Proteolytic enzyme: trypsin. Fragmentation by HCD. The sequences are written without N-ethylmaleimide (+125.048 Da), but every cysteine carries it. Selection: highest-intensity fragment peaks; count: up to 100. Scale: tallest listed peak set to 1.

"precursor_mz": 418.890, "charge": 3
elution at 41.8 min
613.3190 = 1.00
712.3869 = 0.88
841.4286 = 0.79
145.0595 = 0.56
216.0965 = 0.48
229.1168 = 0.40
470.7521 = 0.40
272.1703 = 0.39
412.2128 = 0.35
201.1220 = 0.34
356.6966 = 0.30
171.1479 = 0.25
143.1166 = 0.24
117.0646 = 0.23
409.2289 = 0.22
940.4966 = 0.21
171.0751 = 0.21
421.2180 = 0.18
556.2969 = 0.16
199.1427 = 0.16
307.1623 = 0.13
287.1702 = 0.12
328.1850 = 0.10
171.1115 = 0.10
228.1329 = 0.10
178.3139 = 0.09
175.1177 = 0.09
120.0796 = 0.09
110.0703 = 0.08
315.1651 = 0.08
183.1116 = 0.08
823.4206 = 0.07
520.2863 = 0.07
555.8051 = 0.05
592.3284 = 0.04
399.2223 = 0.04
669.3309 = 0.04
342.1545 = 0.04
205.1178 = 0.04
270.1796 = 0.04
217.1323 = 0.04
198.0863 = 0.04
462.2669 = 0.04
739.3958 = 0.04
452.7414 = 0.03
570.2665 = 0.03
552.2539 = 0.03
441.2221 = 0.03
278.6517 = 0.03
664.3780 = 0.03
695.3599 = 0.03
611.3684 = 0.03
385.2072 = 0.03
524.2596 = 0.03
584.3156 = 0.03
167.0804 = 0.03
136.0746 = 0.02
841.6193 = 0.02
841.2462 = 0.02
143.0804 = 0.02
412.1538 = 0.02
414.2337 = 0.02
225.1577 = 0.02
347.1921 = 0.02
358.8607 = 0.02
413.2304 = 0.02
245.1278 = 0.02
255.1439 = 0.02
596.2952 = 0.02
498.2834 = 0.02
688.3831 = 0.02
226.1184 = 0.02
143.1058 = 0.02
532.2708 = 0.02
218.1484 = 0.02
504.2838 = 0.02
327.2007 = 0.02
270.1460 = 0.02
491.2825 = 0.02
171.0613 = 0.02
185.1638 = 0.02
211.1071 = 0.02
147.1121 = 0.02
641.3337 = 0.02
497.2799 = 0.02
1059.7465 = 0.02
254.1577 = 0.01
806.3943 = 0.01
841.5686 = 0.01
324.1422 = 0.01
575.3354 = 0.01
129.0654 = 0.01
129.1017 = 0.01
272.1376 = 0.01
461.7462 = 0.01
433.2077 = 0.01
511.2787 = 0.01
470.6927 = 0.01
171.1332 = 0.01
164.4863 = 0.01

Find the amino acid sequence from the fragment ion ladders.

A precursor at m/z 418.890 with charge 3+ means a neutral mass of 1253.648 Da.

The y-ion series, read from the C-terminus, with a start of 19.018 (water plus a proton):
y1 175.1177: +156.0999 = R
y2 272.1703: +97.0526 = P
y3 409.2289: +137.0586 = H
y4 556.2969: +147.0680 = F
y5 613.3190: +57.0221 = G
y6 712.3869: +99.0679 = V
y7 841.4286: +129.0417 = E
y8 940.4966: +99.0680 = V
The whole peptide (MH+) lies 314.16 above the last y ion, matching a gap that may be K + W (this step gives no order)

b ladder, starting at 1.007 for a proton, read from the N-terminus:
b2 145.0595: +144.0522 = a gap that may be G + S (this step gives no order)
b3 216.0965: +71.0370 = A
b4 315.1651: +99.0686 = V
b5 414.2337: +99.0686 = V

The steps fix {144.0522}AVVEVGFHPR, where a mass stands for residues that they leave open.

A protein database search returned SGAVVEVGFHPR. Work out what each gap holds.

SG accounts for the 144.0522 gap (calc. 144.053).
Its calculated mass is 1253.652 Da, and the precursor gives 1253.648.

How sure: very high
Peaks accounted for:
175.1177	y1
272.1703	y2
409.2289	y3
205.1178	y3++
556.2969	y4
278.6517	y4++
613.3190	y5
307.1623	y5++
712.3869	y6
356.6966	y6++
841.4286	y7
421.2180	y7++
940.4966	y8
470.7521	y8++
520.2863	y9++
347.1921	y9+++
555.8051	y10++
584.3156	y11++
145.0595	b2
216.0965	b3
315.1651	b4
414.2337	b5
255.1439	y2-NH3
596.2952	y5-NH3
695.3599	y6-NH3
823.4206	y7-H2O
412.2128	y7-H2O++
461.7462	y8-H2O++
511.2787	y9-H2O++
198.0863	b3-H2O
117.0646	a2
287.1702	a4
129.0654	internal GA
143.1166	internal AV-CO
171.1115	internal AV
171.1479	internal VV-CO
199.1427	internal VV
201.1220	internal VE-CO
211.1071	internal VE-H2O
228.1329	internal GAV
229.1168	internal VE
270.1796	internal AVV
327.2007	internal GAVV
328.1850	internal VVE
342.1545	internal GFH
385.2072	internal VEVG
399.2223	internal AVVE
433.2077	internal EVGF
441.2221	internal VGFH
110.0703	imm. H
120.0796	imm. F